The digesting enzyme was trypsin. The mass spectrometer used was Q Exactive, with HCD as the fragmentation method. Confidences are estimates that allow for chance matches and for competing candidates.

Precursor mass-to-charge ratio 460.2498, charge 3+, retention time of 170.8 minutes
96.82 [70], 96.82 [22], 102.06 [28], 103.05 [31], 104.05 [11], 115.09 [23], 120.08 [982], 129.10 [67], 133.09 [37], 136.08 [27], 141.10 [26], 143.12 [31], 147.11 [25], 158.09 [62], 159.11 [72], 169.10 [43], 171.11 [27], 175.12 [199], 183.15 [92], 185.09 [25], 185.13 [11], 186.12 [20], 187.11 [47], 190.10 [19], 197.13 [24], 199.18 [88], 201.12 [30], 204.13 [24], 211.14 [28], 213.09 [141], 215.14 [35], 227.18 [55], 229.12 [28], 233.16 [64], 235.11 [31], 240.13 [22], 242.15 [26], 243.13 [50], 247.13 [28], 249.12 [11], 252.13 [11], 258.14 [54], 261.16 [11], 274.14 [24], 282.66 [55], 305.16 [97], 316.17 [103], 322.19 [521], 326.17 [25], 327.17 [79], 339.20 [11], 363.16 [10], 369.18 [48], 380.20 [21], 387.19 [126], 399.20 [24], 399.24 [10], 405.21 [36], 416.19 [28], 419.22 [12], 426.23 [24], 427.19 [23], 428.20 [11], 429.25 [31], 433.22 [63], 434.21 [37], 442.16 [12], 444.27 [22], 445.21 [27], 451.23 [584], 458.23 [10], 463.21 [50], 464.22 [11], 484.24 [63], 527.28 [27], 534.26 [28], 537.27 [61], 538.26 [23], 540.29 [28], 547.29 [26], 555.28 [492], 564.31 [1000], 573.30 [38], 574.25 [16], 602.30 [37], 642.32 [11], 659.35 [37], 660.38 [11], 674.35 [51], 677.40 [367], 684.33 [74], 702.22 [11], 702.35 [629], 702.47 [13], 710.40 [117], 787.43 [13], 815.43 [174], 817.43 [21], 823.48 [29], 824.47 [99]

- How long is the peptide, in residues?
  The peptide has 11 residues.

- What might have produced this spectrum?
  KEEPAFLLEFR
Estimated probability: 0.99

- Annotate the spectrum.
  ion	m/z
immonium E	102.06
immonium F	120.08
PA-CO internal	141.10
y1-NH3	158.09
PA internal	169.10
y1	175.12
b3-H2O++	185.09
LL-CO internal	199.18
LE-CO internal	215.14
LL internal	227.18
FL-CO internal	233.16
b2-H2O	240.13
LE internal	243.13
b2	258.14
FL internal	261.16
y4++	282.66
y2-NH3	305.16
PAF internal	316.17
y2	322.19
y5++	339.20
b3-H2O	369.18
b3	387.19
PAFL internal	429.25
y3-H2O	433.22
EPAF internal	445.21
y3	451.23
b4	484.24
a5	527.28
b5-H2O	537.27
y4-NH3	547.29
b5	555.28
y4	564.31
a6	674.35
y5	677.40
b6-H2O	684.33
b6	702.35
a7	787.43
b7	815.43
y6	824.47

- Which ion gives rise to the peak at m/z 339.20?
  The ion observed at m/z 339.20 is y5++. It represents the last 5 residues (LLEFR), charge 2+.

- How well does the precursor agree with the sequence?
  The theoretical m/z is 460.2504, which gives an error of -1.2 ppm.

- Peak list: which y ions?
  y1, y2, y3, y4, y5 and y6.

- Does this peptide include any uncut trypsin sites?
  The missed-cleavage count is 1, with no cut after K1.